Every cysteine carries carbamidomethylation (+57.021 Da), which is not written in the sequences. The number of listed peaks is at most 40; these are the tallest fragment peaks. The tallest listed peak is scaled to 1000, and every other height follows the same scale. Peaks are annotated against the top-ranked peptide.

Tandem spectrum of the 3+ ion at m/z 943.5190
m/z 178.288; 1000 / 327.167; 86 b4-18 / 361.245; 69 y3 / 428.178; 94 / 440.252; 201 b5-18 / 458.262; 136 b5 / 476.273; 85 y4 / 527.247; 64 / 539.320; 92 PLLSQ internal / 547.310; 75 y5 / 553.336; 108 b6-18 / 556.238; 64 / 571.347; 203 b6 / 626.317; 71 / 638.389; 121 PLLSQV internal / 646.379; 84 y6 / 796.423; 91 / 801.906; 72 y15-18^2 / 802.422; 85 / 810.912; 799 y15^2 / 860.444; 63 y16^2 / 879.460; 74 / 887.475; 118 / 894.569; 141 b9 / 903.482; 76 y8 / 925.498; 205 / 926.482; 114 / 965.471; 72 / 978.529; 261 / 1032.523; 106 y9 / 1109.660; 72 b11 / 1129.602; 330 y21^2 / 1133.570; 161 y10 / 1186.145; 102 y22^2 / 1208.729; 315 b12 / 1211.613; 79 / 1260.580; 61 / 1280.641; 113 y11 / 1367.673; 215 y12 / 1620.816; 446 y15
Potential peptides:
1. SGVTILPLLSQVPGVSFTEQEVADLTK 99%
Modified residues: none; Error: +4.7 ppm; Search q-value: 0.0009; Precursor neutral mass: 2827.535 Da

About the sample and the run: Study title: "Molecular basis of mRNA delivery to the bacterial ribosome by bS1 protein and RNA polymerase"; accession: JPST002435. The sample was sourced from Escherichia coli. Sample details: fraction: peptide SEC fraction 6. Proteins were cut into peptides with trypsin. The peptide ions were fragmented by HCD; the mass spectrometer was Orbitrap Fusion Lumos.